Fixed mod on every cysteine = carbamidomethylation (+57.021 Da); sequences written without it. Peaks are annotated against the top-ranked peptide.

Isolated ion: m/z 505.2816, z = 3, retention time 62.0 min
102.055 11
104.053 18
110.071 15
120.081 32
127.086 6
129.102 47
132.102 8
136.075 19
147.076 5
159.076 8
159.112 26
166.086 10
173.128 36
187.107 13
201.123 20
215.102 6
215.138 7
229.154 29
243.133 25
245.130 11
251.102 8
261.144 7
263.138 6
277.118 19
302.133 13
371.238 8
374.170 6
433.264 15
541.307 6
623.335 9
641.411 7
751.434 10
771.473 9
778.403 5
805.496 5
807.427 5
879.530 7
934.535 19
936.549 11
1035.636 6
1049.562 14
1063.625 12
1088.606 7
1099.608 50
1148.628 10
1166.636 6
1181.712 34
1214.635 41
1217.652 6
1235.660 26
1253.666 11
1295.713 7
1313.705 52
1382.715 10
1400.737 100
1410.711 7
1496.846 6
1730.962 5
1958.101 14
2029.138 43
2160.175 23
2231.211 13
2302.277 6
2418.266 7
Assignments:
y1 166.086
y5 623.335
y6 751.434
y7 879.530
y8 936.549
y9 1099.608
y10 1214.635
y11 1313.705
y12 1400.737
b2 201.123
y2-H2O 277.118
y9-H2O++ 541.307
y12-H2O 1382.715
b10-H2O 1088.606
a2 173.128
internal-SV-CO 159.112
internal-SV 187.107
internal-VD 215.102
internal-LE-CO 215.138
internal-LE 243.133
internal-SVD 302.133
imm E 102.055
imm F 120.081
imm Y 136.075
First choice: LSVDYGKKSKLEF (confidence 99%)
Formula: C70H112N16O21
Calculated mass: 1512.8188 Da
Error: +2.8 ppm
Explained intensity: 52%
Bonds covered: 9 of 12
Precursor neutral mass: 1512.823 Da
Order not fixed by the main ion series: S9-E12

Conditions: Sample species: Mus musculus. The workflow contained no protease digestion step. Instrument | Q Exactive.